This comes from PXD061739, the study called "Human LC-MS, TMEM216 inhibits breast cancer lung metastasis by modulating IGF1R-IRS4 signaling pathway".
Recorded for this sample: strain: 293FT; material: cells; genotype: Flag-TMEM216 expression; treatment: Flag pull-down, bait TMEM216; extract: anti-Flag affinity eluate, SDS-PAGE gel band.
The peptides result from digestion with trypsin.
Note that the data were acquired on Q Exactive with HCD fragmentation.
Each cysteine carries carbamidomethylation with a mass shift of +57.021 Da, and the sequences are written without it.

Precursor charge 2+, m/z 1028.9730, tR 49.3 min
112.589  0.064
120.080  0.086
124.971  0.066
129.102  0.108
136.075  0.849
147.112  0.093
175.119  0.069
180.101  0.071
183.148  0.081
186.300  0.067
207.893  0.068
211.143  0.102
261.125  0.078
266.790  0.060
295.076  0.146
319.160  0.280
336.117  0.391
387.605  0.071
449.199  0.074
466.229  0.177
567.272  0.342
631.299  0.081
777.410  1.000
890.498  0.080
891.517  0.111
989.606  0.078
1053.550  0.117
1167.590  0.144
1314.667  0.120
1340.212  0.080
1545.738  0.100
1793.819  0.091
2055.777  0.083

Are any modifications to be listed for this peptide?
Yes. Modification entry: oxidation on M5 and oxidation on M6.

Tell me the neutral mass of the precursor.
The neutral mass is 2055.931 Da, from (m/z − 1.00728) × 2.

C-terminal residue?
K, that is, lysine.

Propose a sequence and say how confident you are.
1) DGYIM[+15.9949]M[+15.9949]FNYLPITFGDK | 99%

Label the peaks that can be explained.
| m/z | ion |
|---|---|
| 120.08 | Imm-F |
| 129.10 | y1-18 |
| 136.08 | Imm-Y |
| 147.11 | y1 |
| 183.15 | internal-LP-28 |
| 211.14 | internal-LP |
| 261.13 | internal-IM[+15.9949] |
| 295.08 | internal-M[+15.9949]M[+15.9949] |
| 319.16 | y3 |
| 336.12 | b3 |
| 449.20 | b4 |
| 466.23 | y4 |
| 567.27 | y5 |
| 777.41 | y7 |
| 890.50 | y8 |
| 1053.55 | y9 |
| 1167.59 | y10 |
| 1314.67 | y11 |

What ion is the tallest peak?
Identity of m/z 777.410: y7 - the last 7 residues (PITFGDK), charge 1+.

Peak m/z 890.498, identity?
The ion at m/z 890.498 is y8, corresponding to the last 8 residues (LPITFGDK), charge 1+.

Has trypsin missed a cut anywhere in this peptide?
No site was missed.

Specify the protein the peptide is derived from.
Stalled ribosome sensor GCN1 (GCN1, Q92616), residues 1754 to 1770.